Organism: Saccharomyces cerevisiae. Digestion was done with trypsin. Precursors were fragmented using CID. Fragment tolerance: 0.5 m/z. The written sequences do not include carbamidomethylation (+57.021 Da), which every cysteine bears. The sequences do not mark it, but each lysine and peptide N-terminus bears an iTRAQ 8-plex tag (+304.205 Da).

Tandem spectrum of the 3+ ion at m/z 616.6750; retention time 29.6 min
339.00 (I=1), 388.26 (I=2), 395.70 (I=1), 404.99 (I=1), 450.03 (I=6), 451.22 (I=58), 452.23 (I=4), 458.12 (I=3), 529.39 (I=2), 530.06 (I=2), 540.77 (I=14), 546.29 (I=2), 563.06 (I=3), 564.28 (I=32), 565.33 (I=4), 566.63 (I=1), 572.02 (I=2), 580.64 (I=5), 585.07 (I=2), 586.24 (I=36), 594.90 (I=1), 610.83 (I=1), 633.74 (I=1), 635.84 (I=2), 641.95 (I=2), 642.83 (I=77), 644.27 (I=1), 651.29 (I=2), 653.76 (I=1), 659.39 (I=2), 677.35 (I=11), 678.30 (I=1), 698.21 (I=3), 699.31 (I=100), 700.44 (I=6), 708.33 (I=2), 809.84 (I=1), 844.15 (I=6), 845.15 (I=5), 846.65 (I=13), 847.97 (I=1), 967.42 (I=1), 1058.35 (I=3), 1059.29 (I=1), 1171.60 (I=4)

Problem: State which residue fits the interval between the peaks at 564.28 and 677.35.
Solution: A gap of 113.07 fits leucine or isoleucine (L/I), residue mass 113.08.

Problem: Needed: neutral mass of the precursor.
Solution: Taking the proton mass 1.00728 off the m/z and then multiplying by 3 gives 1847.003 Da.

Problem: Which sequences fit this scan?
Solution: {"FSDDECILIK": 0.99}

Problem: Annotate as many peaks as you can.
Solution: 699.31: b9^2 or y9^2, 642.83: b8^2, 451.22: y1, 586.24: b7^2, 564.28: y2, 540.77: y6^2, 677.35: y3, 452.23: b1, 1171.60: b7, 565.33: y2+i, 1058.35: b6, 678.30: y3+i, 1059.29: b6+i

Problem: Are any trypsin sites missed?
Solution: Count: 0.

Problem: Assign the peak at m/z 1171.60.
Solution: Assignment for m/z 1171.60: b7, i.e. the first 7 residues (FSDDECI), charge 1+.

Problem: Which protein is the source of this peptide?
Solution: T-complex protein 1 subunit alpha (TCP1, P12612), residues 366 to 375.

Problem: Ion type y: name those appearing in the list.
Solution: y1, y2, y3 and y6.